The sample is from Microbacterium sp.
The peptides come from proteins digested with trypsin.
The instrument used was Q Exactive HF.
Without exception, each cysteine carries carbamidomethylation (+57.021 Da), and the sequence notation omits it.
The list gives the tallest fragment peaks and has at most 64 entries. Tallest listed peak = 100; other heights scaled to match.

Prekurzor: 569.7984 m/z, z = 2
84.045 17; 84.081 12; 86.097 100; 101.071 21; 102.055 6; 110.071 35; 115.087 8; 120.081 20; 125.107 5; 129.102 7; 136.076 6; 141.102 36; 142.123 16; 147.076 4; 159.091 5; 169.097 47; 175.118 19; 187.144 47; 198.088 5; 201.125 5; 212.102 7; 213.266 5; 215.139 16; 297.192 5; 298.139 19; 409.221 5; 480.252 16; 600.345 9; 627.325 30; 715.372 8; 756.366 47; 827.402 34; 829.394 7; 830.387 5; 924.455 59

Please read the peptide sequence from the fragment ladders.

At charge 2+, a precursor m/z of 569.7984 gives a neutral mass of 1137.582 Da.

In the y series, reading runs from the C-terminus and begins at water plus a proton (19.018):
y1 175.118: +156.100 = R
y3 409.221: +234.103 = a gap, perhaps A + Y, or F + S, or H + P
y4 480.252: +71.031 = A
y5 627.325: +147.073 = F
y6 756.366: +129.041 = E
y7 827.402: +71.036 = A
y8 924.455: +97.053 = P
Going from the last y ion to the whole peptide (MH+): 214.13 = a gap, perhaps L/I + T

That gives <gap 214.13>PAEFA<gap 234.103>R; these steps do not settle the rest.

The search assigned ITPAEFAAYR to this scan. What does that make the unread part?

214.13: IT, 214.132 by calculation
234.103: AY, 234.100 by calculation
Peptide mass: 1137.582 Da (calculated).

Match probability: 99%
Assigned peaks: {"y1": 175.118, "y3": 409.221, "y4": 480.252, "y5": 627.325, "y6": 756.366, "y7": 827.402, "y8": 924.455, "b2": 215.139, "a2": 187.144, "internal PA-CO": 141.102, "internal PA": 169.097, "internal PAE": 298.139, "imm(E-H2O)": 84.045, "imm(L/I)": 86.097, "imm(E)": 102.055, "imm(F)": 120.081, "imm(Y)": 136.076}